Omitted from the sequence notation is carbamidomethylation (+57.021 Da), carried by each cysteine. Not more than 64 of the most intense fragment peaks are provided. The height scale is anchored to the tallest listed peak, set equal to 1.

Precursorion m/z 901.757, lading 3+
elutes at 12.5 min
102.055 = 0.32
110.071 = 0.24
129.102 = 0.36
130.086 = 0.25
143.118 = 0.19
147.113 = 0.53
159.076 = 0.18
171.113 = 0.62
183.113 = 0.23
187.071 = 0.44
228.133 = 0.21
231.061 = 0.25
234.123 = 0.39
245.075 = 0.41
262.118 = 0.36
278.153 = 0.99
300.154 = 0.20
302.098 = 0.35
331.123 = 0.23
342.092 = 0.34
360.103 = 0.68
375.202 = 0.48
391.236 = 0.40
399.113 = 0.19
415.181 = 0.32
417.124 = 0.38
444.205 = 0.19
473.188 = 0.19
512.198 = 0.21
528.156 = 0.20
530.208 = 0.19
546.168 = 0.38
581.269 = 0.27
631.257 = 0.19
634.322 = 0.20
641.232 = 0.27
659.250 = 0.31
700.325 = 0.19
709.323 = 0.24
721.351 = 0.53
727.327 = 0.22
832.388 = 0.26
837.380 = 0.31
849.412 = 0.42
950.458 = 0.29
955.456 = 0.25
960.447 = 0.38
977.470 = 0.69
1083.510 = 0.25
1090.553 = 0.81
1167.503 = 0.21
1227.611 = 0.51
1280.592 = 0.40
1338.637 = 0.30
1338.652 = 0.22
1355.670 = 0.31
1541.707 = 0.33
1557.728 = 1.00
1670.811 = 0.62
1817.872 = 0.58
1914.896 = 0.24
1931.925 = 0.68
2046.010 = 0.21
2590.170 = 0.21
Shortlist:
* IGEDDEINFLSDQHLQQSNEIMK: 99%
Chemical formula: C114H179N31O43S; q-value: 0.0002; Stretches of unproven order: S11-D12, N19-E20
Peak annotations: 1557.728 is y13, 278.153 is y2, 1090.553 is y9, 977.470 is y8, 360.103 is EDD internal, 1931.925 is y16, 171.113 is b2, 1670.811 is y14, 1817.872 is y15, 721.351 is y6, 147.113 is y1, 1227.611 is y10, 375.202 is INF internal, 187.071 is GE internal, 849.412 is y7, 245.075 is ED internal, 391.236 is y3, 234.123 is NF-CO internal, 960.447 is y8-NH3, 417.124 is GEDD internal, 262.118 is NF internal, 129.102 is y1-H2O, 302.098 is GED internal, 342.092 is EDD-H2O internal, 102.055 is imm(E), 415.181 is b4, 659.250 is b6, 1355.670 is y11, 832.388 is y7-NH3, 231.061 is DD internal, 130.086 is y1-NH3, 110.071 is imm(H), 1914.896 is y16-NH3, 331.123 is SDQ internal, 1338.652 is y11-NH3, 228.133 is IN internal, 2590.170 is y22, 512.198 is b5-H2O, 300.154 is b3, 634.322 is y5, 530.208 is b5, 473.188 is DDEI internal, 444.205 is LSDQ internal, 631.257 is a6, 143.118 is a2, 159.076 is GE-CO internal

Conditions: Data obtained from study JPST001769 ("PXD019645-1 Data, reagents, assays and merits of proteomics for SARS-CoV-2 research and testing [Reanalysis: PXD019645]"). Protein cleavage by trypsin. Instrument for these spectra: Orbitrap Fusion Lumos.